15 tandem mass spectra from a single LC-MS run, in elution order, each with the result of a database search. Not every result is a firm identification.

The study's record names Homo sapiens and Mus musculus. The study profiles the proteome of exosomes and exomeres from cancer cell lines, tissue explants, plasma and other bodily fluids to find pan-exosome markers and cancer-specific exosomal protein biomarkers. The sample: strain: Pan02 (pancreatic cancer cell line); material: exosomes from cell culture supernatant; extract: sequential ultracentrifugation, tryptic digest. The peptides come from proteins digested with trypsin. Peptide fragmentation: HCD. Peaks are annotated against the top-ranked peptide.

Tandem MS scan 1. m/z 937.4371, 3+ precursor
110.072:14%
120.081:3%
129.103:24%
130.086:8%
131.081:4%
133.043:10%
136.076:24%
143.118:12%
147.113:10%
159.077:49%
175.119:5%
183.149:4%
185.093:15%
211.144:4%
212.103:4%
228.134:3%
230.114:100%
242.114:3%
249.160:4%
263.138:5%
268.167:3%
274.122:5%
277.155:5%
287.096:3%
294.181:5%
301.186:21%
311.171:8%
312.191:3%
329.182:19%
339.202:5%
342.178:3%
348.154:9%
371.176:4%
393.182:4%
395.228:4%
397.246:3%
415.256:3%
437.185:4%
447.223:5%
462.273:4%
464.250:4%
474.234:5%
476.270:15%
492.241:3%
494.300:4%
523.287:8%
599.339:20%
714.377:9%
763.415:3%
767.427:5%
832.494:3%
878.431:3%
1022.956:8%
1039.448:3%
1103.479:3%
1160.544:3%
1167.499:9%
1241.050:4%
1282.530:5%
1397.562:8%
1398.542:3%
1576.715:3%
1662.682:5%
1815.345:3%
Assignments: 230.114 b(3) | 159.077 b(2) | 129.103 y(1)-H2O | 136.076 Imm-Y | 301.186 a(4) | 329.182 b(4) | 476.270 y(4) | 110.072 Imm-H | 133.043 Imm-C(cam) | 147.113 y(1) | 1167.499 y(9) | 130.086 y(1)-NH3 | 311.171 b(4)-H2O | 1022.956 y(17)^2 | 1397.562 y(11) | 474.234 b(5)-H2O | 1282.530 y(10) | 263.138 int. VY | 274.122 int. LC[+57.0215] | 1662.682 y(13) | 294.181 int. PLT-H2O | 277.155 int. YL | 212.103 b(3)-H2O | 464.250 a(5) | 249.160 int. YL-CO | 211.144 int. PL | 1241.050 y(20)^2 | 437.185 int. YLC[+57.0215] | 183.149 int. PL-CO | 131.081 a(2) | 228.134 int. GAV | 492.241 b(5) | 312.191 int. PLT | 878.431 y(7)
Peptide matches:
* TGAVYLC[+57.0215]PLTAHKDDC[+57.0215]ERMDISEK as its M+1 isotope (prob. 90%)
Elemental formula: C117H189N33O41S3

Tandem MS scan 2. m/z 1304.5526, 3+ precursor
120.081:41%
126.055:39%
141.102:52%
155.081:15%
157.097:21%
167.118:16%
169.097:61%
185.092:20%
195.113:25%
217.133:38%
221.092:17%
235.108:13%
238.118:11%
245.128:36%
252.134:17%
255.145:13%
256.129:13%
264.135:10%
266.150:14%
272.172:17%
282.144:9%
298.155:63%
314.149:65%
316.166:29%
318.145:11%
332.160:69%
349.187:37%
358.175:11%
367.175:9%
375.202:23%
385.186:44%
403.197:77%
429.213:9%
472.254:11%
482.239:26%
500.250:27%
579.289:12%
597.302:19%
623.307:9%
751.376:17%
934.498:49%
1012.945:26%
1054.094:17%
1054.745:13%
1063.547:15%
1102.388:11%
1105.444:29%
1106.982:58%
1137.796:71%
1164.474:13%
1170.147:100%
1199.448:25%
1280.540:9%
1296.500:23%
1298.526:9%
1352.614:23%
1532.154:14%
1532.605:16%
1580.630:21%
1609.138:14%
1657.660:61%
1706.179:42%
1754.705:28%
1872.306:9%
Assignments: 403.197 b(4) | 332.160 int. PFS | 314.149 int. PFS-H2O | 298.155 b(3)-H2O | 169.097 b(2) | 1657.660 y(30)^2 | 1106.982 y(19)^2 | 141.102 a(2) | 934.498 y(8) | 385.186 b(4)-H2O | 120.081 Imm-F | 217.133 int. PF-CO | 349.187 int. PPPG | 245.128 int. PF | 316.166 b(3) | 500.250 b(5) | 482.239 b(5)-H2O | 1012.945 y(17)^2 | 195.113 int. PP | 1352.614 y(11) | 375.202 a(4) | 157.097 int. SP-CO | 1580.630 y(28)^2 | 185.092 int. SP | 597.302 b(6) | 751.376 b(8) | 252.134 int. PPG | 272.172 y(2) | 167.118 int. PP-CO | 1063.547 y(9) | 155.081 int. PG | 1609.138 y(29)^2 | 255.145 y(2)-NH3 | 235.108 int. FS | 256.129 int. TPG | 579.289 b(6)-H2O | 238.118 int. TPG-H2O | 472.254 a(5) | 264.135 int. SPP-H2O | 623.307 y(5) | 1280.540 y(35)^3 | 282.144 int. SPP | 429.213 int. PFSP
Peptide matches:
* APFSPPPGPPC[+57.0215]C[+57.0215]SGSSDSTPGC[+57.0215]SRDC[+57.0215]EEPLTSYTPR as its M+1 isotope (prob. 90%)
Elemental formula: C161H244N46O60S4

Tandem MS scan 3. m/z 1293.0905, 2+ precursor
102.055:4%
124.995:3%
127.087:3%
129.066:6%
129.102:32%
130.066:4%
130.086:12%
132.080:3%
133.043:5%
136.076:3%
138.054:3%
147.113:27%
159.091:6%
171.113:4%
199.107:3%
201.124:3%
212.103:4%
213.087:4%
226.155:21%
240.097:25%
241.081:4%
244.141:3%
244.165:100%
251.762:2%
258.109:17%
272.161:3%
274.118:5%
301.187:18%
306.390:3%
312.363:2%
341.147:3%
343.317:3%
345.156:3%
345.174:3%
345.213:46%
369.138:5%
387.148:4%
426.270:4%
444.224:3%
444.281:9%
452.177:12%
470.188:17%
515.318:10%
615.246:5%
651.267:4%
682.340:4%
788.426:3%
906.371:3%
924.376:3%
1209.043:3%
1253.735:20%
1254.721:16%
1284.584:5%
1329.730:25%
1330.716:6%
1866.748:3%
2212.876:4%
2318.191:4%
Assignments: 244.165 y(2) | 345.213 y(3) | 129.102 y(1)-H2O | 147.113 y(1) | 1329.730 y(12) | 240.097 b(2)-H2O | 226.155 y(2)-H2O | 470.188 b(4)-H2O | 258.109 b(2) | 130.086 y(1)-NH3 | 515.318 y(5) | 444.281 y(4) | 159.091 Imm-W | 1284.584 precursor-NH3^2 | 369.138 b(3)-H2O | 133.043 Imm-C(cam) | 274.118 int. SW | 426.270 y(4)-H2O | 102.055 a(1) | 651.267 b(5) | 171.113 int. AV | 241.081 b(2)-NH3 | 387.148 b(3) | 444.224 int. VSWA | 788.426 y(7) | 136.076 Imm-Y | 201.124 int. TV | 924.376 b(7) | 906.371 b(7)-H2O | 345.156 int. SWA | 199.107 int. TP | 272.161 int. AVT
Peptide matches:
* EQETYC[+57.0215]IC[+57.0215]GN[+0.9840]GRQTVSWAVTPK (prob. 85%)
* none of these (prob. 15%)
Elemental formula: C109H169N31O38S2

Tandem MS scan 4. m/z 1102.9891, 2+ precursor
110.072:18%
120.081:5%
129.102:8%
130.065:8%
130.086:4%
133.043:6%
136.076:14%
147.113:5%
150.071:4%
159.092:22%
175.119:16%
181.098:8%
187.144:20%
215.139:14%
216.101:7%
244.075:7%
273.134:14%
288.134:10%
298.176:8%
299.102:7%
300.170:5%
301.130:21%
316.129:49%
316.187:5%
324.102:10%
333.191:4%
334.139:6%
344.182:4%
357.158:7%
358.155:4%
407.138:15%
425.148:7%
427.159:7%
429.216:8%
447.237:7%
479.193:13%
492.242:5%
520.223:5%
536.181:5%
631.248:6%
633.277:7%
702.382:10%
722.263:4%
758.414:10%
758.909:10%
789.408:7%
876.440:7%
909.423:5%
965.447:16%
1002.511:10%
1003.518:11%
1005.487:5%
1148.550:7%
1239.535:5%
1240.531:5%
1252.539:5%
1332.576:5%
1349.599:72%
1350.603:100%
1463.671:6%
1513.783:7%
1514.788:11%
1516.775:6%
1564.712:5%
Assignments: 159.092 Imm-W | 301.130 b(2) | 110.072 Imm-H | 965.447 y(9) | 273.134 a(2) | 136.076 Imm-Y | 129.102 y(1)-H2O | 447.237 y(4) | 633.277 b(5) | 492.242 int. LYQS | 147.113 y(1) | 1240.531 b(10)+i | 909.423 b(7) | 120.081 Imm-F | 1239.535 b(10) | 130.086 y(1)-NH3 | 333.191 y(2)
Peptide matches:
* HYGFQLYQSDPSGNYGGWK as its M+1 isotope (prob. 45%)
* HYGFQLYQ[+0.9840]SDPSGNYGGWK (prob. 40%)
The extra dalton could be deamidation or an isotope peak.

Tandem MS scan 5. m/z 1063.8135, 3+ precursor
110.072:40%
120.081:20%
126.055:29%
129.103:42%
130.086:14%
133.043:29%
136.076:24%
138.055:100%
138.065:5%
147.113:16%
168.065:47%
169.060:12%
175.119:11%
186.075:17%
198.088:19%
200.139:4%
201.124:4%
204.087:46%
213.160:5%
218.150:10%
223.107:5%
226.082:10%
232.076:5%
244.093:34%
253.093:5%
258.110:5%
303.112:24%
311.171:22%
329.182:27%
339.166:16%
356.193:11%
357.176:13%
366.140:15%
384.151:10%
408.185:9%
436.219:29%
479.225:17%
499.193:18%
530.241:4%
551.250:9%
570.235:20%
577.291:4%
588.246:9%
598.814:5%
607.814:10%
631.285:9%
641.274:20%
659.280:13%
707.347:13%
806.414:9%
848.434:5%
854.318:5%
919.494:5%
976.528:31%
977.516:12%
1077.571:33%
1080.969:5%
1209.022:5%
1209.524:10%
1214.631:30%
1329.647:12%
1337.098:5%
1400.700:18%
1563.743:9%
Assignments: 129.103 y(1)-H2O | 110.072 Imm-H | 244.093 b(3) | 1077.571 y(10) | 976.528 y(9) | 1214.631 y(11) | 133.043 Imm-C(cam) | 436.219 y(4) | 329.182 a(4) | 136.076 Imm-Y | 303.112 int. C[+57.0215]AA | 570.235 b(6)-H2O | 641.274 b(7)-H2O | 120.081 Imm-F | 1400.700 y(13) | 499.193 b(5)-H2O | 339.166 b(4)-H2O | 147.113 y(1) | 130.086 y(1)-NH3 | 659.280 b(7) | 357.176 b(4) | 707.347 y(6) | 1329.647 y(12) | 169.060 b(2)-H2O | 218.150 y(2) | 1209.524 y(20)^2+i | 226.082 b(3)-H2O | 607.814 y(11)^2 | 588.246 b(6) | 1563.743 y(14) | 631.285 a(7) | 551.250 y(5) | 806.414 y(7) | 232.076 int. C[+57.0215]A | 253.093 int. DH | 213.160 int. LV | 598.814 y(11)-H2O^2 | 919.494 y(8) | 1209.022 y(20)^2 | 201.124 y(2)-NH3 | 200.139 y(2)-H2O
Peptide matches:
* EGGLC[+57.0215]AALKEEC[+57.0215]C[+57.0215]FYADHTGLVRDSMAK as its M+1 isotope (prob. 99%)
Elemental formula: C133H210N38O45S4

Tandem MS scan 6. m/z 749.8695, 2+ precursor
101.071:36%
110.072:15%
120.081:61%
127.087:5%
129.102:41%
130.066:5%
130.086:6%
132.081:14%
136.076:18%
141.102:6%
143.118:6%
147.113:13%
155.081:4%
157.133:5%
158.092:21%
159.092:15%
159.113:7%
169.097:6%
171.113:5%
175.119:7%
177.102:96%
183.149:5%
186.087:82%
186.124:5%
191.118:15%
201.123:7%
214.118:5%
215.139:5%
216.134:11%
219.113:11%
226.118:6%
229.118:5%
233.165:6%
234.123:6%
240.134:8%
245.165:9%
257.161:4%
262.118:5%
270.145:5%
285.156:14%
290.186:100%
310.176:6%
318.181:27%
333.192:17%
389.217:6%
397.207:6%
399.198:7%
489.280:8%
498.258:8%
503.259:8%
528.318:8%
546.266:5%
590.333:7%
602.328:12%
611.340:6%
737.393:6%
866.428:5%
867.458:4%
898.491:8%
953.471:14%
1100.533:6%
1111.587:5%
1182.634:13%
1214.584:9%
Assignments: 186.087 b(2) | 120.081 Imm-F | 129.102 y(1)-H2O | 101.071 a(1) | 158.092 a(2) | 333.192 y(2) | 159.092 Imm-W | 953.471 y(8) | 285.156 b(3) | 147.113 y(1) | 1214.584 y(10) | 489.280 y(4) | 590.333 y(5) | 399.198 b(4) | 130.086 y(1)-NH3 | 1100.533 y(9) | 737.393 y(6) | 546.266 b(5) | 257.161 a(3)
Peptide matches:
* [+57.0215]-AGVNFSEFTGVWK (prob. 70%)
* none of these (prob. 30%)

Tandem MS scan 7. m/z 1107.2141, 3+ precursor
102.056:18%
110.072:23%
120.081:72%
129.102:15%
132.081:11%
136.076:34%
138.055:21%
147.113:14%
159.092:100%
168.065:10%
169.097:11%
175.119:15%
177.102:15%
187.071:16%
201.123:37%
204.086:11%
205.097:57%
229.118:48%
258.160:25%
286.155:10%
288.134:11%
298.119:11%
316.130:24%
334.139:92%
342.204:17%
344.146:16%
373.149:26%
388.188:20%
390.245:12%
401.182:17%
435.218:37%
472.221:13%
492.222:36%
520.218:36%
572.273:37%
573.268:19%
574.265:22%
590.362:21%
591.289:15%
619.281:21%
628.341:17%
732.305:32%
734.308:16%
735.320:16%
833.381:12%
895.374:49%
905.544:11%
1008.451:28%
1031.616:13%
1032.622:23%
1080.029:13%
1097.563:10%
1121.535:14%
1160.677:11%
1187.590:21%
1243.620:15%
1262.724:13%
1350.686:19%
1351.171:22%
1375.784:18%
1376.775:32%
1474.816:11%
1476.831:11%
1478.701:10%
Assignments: 159.092 Imm-W | 334.139 b(3) | 120.081 Imm-F | 205.097 b(2) | 895.374 y(7) | 572.273 y(5) | 201.123 int. TV | 435.218 y(4) | 492.222 a(4) | 520.218 b(4) | 136.076 Imm-Y | 732.305 y(6) | 1008.451 y(8) | 373.149 int. GEW | 258.160 int. WV-CO | 316.130 b(3)-H2O | 110.072 Imm-H | 619.281 b(5) | 1350.686 y(23)^2 | 102.056 Imm-E | 401.182 int. WVD | 187.071 int. GE | 734.308 b(6) | 591.289 a(5) | 129.102 y(1)-H2O | 177.102 a(2) | 1243.620 y(21)^2 | 1121.535 y(9) | 147.113 y(1) | 1080.029 y(18)^2 | 833.381 b(7) | 286.155 int. WV
Peptide matches:
* FGEWVDVIVDDRLPTVNNQLIYC[+57.0215]HSNSK as its M+1 isotope (prob. 99%)
Elemental formula: C147H224N40O46S

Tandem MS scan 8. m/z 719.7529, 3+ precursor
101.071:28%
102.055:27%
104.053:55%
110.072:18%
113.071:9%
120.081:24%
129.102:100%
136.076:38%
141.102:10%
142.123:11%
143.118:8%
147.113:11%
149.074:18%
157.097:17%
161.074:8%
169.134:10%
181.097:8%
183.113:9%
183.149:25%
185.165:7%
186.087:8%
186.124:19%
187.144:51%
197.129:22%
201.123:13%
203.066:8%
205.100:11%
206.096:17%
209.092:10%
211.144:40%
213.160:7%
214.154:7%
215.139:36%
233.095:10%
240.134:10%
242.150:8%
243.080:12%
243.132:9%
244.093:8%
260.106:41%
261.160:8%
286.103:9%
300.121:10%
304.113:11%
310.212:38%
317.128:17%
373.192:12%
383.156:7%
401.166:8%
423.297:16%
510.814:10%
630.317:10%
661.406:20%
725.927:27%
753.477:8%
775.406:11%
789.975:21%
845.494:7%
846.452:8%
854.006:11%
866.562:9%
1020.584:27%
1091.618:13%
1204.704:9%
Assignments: 129.102 y(1)-H2O | 104.053 Imm-M | 187.144 a(2) | 310.212 int. PLV | 215.139 b(2) | 101.071 Imm-Q | 1020.584 y(9) | 102.055 Imm-E | 197.129 b(2)-H2O | 110.072 Imm-H | 317.128 int. MGQ | 423.297 int. PLVI | 1091.618 y(10) | 147.113 y(1) | 1204.704 y(11)
Peptide matches:
* LTMGQPLVILAPH[+57.0215]AVEALVK (prob. 25%)
* LTMGQPLVILAPHAVE[+57.0215]ALVK (prob. 10%)
* none of these (prob. 65%)
The site of the modification is ambiguous.

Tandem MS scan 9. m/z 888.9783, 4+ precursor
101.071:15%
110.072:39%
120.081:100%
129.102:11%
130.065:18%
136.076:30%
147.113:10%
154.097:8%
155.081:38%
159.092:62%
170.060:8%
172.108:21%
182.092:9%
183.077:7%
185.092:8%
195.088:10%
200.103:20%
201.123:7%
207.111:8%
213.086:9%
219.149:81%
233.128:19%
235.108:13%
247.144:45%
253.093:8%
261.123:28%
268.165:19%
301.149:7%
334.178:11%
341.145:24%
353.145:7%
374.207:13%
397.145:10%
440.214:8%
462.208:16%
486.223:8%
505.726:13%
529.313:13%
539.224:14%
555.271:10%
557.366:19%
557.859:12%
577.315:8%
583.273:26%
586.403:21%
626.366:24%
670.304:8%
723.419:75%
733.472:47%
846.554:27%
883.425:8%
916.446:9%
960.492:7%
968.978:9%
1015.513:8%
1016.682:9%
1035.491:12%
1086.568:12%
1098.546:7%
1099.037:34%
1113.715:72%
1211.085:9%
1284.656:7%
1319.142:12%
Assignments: 120.081 Imm-F | 1113.715 y(10) | 159.092 Imm-W | 733.472 y(6) | 110.072 Imm-H | 136.076 Imm-Y | 846.554 y(7) | 172.108 a(2) | 586.403 y(5) | 200.103 b(2) | 268.165 int. PGL | 557.366 y(10)^2 | 101.071 a(1) | 129.102 y(1)-H2O | 147.113 y(1) | 397.145 int. SGHD | 182.092 b(2)-H2O | 1211.085 b(21)-NH3^2 | 183.077 b(2)-NH3 | 301.149 b(3)
Peptide matches:
* QATSWVTGHWWGLRLYVSGHDPGLIFGIRLK as its M+2 isotope (prob. 60%)
* none of these (prob. 40%)

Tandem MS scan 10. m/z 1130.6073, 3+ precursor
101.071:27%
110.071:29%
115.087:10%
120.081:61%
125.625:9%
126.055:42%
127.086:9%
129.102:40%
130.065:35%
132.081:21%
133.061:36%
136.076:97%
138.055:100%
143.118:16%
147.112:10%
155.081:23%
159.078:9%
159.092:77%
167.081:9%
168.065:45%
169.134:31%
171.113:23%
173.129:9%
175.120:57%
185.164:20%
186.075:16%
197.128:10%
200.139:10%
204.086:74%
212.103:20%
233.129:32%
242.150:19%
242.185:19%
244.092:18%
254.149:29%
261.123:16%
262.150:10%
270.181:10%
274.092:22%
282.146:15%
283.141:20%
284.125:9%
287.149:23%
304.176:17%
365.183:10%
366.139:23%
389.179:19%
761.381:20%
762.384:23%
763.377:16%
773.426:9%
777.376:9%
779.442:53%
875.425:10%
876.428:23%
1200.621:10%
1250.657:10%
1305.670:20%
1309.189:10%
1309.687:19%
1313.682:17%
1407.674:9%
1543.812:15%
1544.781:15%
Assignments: 136.076 Imm-Y | 120.081 Imm-F | 175.120 y(1) | 779.442 y(6) | 254.149 int. GPV | 101.071 Imm-Q | 287.149 b(2)-NH3 | 1305.670 b(22)^2 | 1313.682 b(10) | 304.176 b(2) | 262.150 y(2) | 1200.621 b(9) | 773.426 b(6) | 1407.674 y(11)-NH3
Peptide matches:
* FRENLIYTYIGPVLVSVNPYRDLQIYSR as its M+1 isotope (prob. 90%)
Elemental formula: C158H242N40O43

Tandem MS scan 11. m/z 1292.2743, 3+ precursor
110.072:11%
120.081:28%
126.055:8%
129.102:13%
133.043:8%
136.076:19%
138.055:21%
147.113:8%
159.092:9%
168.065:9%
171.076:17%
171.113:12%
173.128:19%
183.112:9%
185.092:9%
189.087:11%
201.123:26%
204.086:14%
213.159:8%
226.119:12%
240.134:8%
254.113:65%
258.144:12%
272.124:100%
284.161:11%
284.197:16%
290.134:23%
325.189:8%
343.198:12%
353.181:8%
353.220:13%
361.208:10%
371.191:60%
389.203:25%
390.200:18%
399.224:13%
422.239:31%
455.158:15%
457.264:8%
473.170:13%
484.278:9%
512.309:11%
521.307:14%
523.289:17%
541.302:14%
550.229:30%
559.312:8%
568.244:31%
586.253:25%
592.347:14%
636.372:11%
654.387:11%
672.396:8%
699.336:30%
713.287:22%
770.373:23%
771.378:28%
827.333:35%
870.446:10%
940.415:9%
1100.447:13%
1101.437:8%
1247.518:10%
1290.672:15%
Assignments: 272.124 b(3)-H2O | 371.191 b(4)-H2O | 827.333 y(6) | 550.229 y(4) | 120.081 Imm-F | 201.123 int. TV | 389.203 b(4) | 290.134 b(3) | 713.287 y(5) | 136.076 Imm-Y | 173.128 int. TV-CO | 390.200 y(3) | 171.076 b(2)-H2O | 284.197 int. LGL | 541.302 b(6)-H2O | 129.102 y(1)-H2O | 1100.447 y(8) | 399.224 int. GLLD | 258.144 y(2)-H2O | 171.113 int. LG | 110.072 Imm-H | 189.087 b(2) | 654.387 b(7)-H2O | 1247.518 y(9) | 361.208 a(4) | 940.415 y(7) | 183.112 int. TV-H2O | 484.278 b(5)-H2O | 147.113 y(1) | 559.312 b(6) | 213.159 int. VL | 133.043 Imm-C(cam) | 672.396 b(7)
Peptide matches:
* STTVLGLLDIYGFEVFQHNSFEQFC[+57.0215]INYC[+57.0215]NEK as its M+2 isotope (prob. 85%)
* none of these (prob. 15%)
Elemental formula: C175H254N42O54S2

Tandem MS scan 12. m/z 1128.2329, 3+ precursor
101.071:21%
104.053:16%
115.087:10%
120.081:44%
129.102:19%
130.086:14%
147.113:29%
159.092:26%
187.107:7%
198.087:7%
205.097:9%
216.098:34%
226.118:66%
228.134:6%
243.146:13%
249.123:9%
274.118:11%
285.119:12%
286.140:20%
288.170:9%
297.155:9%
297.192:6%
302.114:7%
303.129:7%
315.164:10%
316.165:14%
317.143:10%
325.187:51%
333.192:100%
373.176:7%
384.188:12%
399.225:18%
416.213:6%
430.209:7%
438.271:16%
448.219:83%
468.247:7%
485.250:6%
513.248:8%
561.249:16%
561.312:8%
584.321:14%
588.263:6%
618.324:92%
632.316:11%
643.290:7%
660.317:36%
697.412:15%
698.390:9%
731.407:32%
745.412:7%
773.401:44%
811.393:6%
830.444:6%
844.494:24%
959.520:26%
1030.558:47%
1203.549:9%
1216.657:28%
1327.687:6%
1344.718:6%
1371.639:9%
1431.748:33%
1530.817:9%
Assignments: 333.192 y(2) | 618.324 y(5) | 448.219 y(3) | 226.118 int. PQ | 325.187 int. PQV | 1030.558 y(9) | 120.081 Imm-F | 773.401 b(7) | 660.317 b(6) | 216.098 y(3)-NH3^2 | 1431.748 y(13) | 731.407 y(6) | 147.113 y(1) | 1216.657 y(11) | 159.092 Imm-W | 959.520 y(8) | 844.494 y(7) | 101.071 Imm-Q | 286.140 int. VAD | 129.102 y(1)-H2O | 399.225 int. VADL | 104.053 Imm-M | 438.271 int. PQVL | 561.249 b(5) | 316.165 y(2)-NH3 | 130.086 y(1)-NH3 | 285.119 int. NGP[+15.9949] | 274.118 int. DW-CO | 315.164 int. SQV | 317.143 int. TSQ | 297.155 int. SQV-H2O | 1203.549 b(12) | 249.123 int. FT | 205.097 b(2) | 1530.817 y(14) | 643.290 b(6)-NH3 | 187.107 int. VS | 430.209 y(3)-H2O | 303.129 int. SQS | 302.114 int. DW | 228.134 int. QV | 1344.718 y(12) | 1327.687 y(12)-NH3 | 416.213 int. TSQV
Peptide matches:
* FGMPQVLGSDNGP[+15.9949]AFTSQVSQSVADLLGIDWK as its M+2 isotope (prob. 90%)
Elemental formula: C150H230N38O49S

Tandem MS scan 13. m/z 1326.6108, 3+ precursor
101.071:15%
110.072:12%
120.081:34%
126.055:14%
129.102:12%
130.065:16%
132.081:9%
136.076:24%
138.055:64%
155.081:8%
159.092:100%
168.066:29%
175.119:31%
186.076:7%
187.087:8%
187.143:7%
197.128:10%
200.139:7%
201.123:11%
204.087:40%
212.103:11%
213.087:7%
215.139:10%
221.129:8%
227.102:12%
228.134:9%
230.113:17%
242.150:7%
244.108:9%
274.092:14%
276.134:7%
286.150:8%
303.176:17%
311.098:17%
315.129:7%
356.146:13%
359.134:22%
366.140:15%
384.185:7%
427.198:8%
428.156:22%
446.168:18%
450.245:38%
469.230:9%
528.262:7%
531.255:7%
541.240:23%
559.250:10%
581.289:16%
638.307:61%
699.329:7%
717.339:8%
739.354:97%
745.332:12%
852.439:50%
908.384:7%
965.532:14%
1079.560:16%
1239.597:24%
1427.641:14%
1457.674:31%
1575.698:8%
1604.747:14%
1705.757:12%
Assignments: 159.092 Imm-W | 739.354 y(6) | 638.307 y(5) | 852.439 y(7) | 450.245 y(3) | 120.081 Imm-F | 175.119 y(1) | 1457.674 y(12) | 136.076 Imm-Y | 1239.597 y(10) | 541.240 b(5)-H2O | 359.134 b(3) | 428.156 b(4)-H2O | 446.168 b(4) | 303.176 y(2) | 230.113 int. TQ | 1079.560 y(9) | 581.289 y(4) | 101.071 Imm-Q | 965.532 y(8) | 1604.747 y(13) | 1427.641 b(11) | 356.146 int. PEE | 227.102 int. PE | 745.332 b(6) | 1705.757 y(14) | 201.123 int. SL | 212.103 int. TQ-H2O | 559.250 b(5) | 215.139 int. LT | 197.128 int. LT-H2O | 244.108 int. GW | 469.230 int. PEEL | 228.134 int. NL | 717.339 a(6) | 286.150 y(2)-NH3 | 908.384 b(7) | 531.255 a(5) | 200.139 int. NL-CO | 187.143 int. LT-CO | 276.134 int. FQ
Peptide matches:
* DGWSLWYAEYRFPEELTQTFMSC[+57.0215]NLITGMFQR as its M+1 isotope (prob. 98%)
Elemental formula: C181H258N44O52S3

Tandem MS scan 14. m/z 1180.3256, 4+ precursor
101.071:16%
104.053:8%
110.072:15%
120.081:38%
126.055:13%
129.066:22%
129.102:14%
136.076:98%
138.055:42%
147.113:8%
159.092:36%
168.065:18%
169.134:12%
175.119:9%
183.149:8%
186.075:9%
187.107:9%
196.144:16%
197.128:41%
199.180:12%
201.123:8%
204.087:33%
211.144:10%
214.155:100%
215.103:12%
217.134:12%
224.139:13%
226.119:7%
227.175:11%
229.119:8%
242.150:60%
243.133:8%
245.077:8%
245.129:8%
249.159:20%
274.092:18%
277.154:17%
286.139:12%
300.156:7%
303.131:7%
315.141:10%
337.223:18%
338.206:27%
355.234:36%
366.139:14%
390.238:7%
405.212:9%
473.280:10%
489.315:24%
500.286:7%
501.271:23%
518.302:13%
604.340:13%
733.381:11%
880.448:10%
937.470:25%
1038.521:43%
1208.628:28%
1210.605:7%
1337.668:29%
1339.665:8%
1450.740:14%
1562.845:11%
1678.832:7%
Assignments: 214.155 a(2) | 136.076 Imm-Y | 242.150 b(2) | 1038.521 y(9) | 120.081 Imm-F | 159.092 Imm-W | 355.234 b(3) | 1337.668 y(12) | 1208.628 y(11) | 338.206 b(3)-NH3 | 937.470 y(8) | 489.315 y(4) | 501.271 b(4)-NH3 | 249.159 int. LY-CO | 337.223 b(3)-H2O | 277.154 int. LY | 101.071 a(1) | 110.072 Imm-H | 1450.740 y(13) | 129.102 y(1)-H2O | 604.340 y(5) | 224.139 b(2)-H2O | 518.302 b(4) | 199.180 int. IL-CO | 286.139 int. LGD | 733.381 y(6) | 227.175 int. IL | 880.448 y(7) | 187.107 int. SV | 245.129 y(6)^3 | 147.113 y(1) | 243.133 int. LE | 104.053 Imm-M | 229.119 int. DL | 245.077 int. DE | 201.123 int. DL-CO | 300.156 int. ALD | 390.238 int. ILY | 500.286 b(4)-H2O
Peptide matches:
* QILYLGDLLETC[+57.0215]HFQAFWQALDENMDLLEGITGFEDSVRK as its M+3 isotope (prob. 75%)
* QILYLGDLLETC[+57.0215]HFQAFWQALDEN[+0.9840]MDLLEGITGFEDSVRK as its M+2 isotope (prob. 10%)
* none of these (prob. 15%)
The extra dalton could be deamidation or an isotope peak.

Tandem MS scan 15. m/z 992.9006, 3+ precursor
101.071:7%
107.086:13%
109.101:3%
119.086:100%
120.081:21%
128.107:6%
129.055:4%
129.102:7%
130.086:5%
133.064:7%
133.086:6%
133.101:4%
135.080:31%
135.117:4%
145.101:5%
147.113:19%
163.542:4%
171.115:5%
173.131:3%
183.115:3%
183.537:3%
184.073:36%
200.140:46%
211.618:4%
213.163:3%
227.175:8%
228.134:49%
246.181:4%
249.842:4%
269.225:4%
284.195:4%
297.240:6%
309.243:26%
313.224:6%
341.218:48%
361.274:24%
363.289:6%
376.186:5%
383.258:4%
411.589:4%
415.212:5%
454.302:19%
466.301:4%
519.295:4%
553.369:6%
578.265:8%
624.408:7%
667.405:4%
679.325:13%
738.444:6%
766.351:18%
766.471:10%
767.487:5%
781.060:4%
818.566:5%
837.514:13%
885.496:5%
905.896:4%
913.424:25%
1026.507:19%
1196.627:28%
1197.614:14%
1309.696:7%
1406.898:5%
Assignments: 228.134 b(2) | 341.218 b(3) | 200.140 a(2) | 1196.627 y(10) | 913.424 y(7) | 120.081 Imm-F | 454.302 b(4) | 1026.507 y(8) | 147.113 y(1) | 766.351 y(6) | 679.325 y(5) | 837.514 b(9) | 766.471 b(8) | 227.175 int. IL | 1309.696 y(11) | 624.408 b(6) | 129.102 y(1)-H2O | 313.224 a(3) | 553.369 b(5) | 376.186 int. FVE | 130.086 y(1)-NH3 | 284.195 int. LVA | 519.295 y(4) | 246.181 y(2)
Peptide matches:
* NILLVAAAALGIAFVEVLGIIFSC[+57.0215]C[+57.0215]LVK as its M+2 isotope (prob. 99%)
Elemental formula: C139H232N32O35S2